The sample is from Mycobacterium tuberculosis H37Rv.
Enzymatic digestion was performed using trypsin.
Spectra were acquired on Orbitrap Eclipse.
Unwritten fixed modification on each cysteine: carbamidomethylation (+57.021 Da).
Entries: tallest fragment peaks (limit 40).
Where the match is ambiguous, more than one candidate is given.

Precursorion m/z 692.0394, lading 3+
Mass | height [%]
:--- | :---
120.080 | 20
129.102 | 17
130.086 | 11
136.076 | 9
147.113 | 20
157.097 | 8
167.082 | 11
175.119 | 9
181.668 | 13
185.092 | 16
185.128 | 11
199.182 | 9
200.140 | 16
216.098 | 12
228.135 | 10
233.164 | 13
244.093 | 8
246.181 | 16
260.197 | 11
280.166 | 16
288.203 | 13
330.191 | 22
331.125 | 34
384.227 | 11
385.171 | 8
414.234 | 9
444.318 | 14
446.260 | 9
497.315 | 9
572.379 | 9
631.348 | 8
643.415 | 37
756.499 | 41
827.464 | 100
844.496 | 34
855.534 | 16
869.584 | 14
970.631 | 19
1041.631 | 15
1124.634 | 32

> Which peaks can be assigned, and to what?
mz,ion
147.113,y1 +K
260.197,y2 +I
444.318,y4 +AL
572.379,y5 +Q
643.415,y6 +A
756.499,y7 +L
869.584,y8 +I
970.631,y9 +T
216.098,b2 +TN
331.125,b3 +D
129.102,y1-H2O
130.086,y1-NH3
228.135,internal VAG
244.093,internal AGD
384.227,internal LAQA

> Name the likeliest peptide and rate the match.
TNDVAGDGTTTATILAQALIK (0.99)

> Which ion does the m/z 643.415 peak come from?
m/z 643.415 = y6; the last 6 residues (AQALIK), charge 1+.

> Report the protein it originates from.
Chaperonin GroEL 1 (groEL1, P9WPE9), residues 80 to 100.